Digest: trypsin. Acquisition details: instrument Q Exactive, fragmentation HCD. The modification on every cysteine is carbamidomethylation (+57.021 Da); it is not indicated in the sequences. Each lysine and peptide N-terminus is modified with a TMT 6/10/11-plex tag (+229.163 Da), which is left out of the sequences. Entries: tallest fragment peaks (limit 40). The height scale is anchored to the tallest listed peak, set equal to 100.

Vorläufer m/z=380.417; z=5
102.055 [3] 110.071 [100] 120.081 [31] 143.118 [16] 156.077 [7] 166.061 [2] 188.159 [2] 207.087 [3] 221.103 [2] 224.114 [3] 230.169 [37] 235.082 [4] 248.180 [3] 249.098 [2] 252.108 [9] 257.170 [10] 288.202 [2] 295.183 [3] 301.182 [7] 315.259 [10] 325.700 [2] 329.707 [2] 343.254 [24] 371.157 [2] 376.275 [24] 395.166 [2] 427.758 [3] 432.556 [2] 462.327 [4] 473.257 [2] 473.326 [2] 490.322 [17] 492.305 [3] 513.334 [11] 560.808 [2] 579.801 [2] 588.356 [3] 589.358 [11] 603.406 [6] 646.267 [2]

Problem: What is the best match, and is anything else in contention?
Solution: LFIHNHEQHHK
How sure: 99%

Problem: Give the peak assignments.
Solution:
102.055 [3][imm E] 110.071 [100][imm H] 120.081 [31][imm F] 143.118 [16][?] 156.077 [7][?] 166.061 [2][?] 188.159 [2][?] 207.087 [3][?] 221.103 [2][?] 224.114 [3][int HN-CO] 230.169 [37][cleaved tag] 235.082 [4][?] 248.180 [3][?] 249.098 [2][?] 252.108 [9][int HN] 257.170 [10][y2++] 288.202 [2][?] 295.183 [3][?] 301.182 [7][?] 315.259 [10][a1] 325.700 [2][y3++] 329.707 [2][?] 343.254 [24][b1] 371.157 [2][?] 376.275 [24][y1] 395.166 [2][int HEQ] 427.758 [3][b5++] 432.556 [2][y8+++] 462.327 [4][a2] 473.257 [2][?] 473.326 [2][?] 490.322 [17][b2] 492.305 [3][?] 513.334 [11][y2] 560.808 [2][b7++] 579.801 [2][y7++] 588.356 [3][?] 589.358 [11][?] 603.406 [6][b3] 646.267 [2][?]

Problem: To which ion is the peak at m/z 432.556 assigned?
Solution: m/z 432.556 is assigned as y8+++, that is, the last 8 residues (HNHEQHHK), charge 3+.

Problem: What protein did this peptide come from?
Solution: Procollagen-lysine,2-oxoglutarate 5-dioxygenase 1 (PLOD1, Q02809), residues 320 to 330.

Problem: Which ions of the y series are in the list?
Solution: y1, y2, y3, y7 and y8.